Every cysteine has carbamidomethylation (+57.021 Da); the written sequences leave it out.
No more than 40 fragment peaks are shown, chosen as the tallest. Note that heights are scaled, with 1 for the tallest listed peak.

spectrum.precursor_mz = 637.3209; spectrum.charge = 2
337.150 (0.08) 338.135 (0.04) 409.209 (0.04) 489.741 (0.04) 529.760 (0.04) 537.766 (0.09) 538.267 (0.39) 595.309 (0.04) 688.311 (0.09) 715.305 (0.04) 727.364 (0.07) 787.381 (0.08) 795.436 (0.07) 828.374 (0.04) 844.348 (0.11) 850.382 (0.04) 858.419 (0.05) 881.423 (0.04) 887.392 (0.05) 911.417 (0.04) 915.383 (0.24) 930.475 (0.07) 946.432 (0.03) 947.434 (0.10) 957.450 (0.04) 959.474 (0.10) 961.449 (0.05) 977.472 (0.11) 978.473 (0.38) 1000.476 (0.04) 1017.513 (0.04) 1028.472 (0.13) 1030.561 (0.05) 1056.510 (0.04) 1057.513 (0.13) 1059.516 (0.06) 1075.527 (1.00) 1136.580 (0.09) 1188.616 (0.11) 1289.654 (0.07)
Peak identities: 1136.580: y10+, 715.305: b6+, 844.348: b7+, 915.383: b8+, 1028.472: b9+, 887.392: a8+, 1000.476: a9+
Hits:
- HGEIDYEAIVK | fairly high
PTMs: none; Chemical formula: C57H88N14O19; Monoisotopic mass: 1272.6350 Da; Backbone bonds with an ion: 5 of 10; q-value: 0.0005; From protein: 26S proteasome regulatory subunit 10B (PSMC6, P62333); Position in protein: 323-333; Protein's organism: Homo sapiens; Neutral mass: 1272.627 Da

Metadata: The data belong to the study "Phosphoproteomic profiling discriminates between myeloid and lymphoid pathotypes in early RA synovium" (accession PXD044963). Taxon: Homo sapiens. Sample details: material: synovial tissue biopsy; clinical group: rheumatoid arthritis, lymphoid pathotype; treatment: none (treatment-naive); extract: total proteome. Protein cleavage by trypsin. MS instrument: Q Exactive.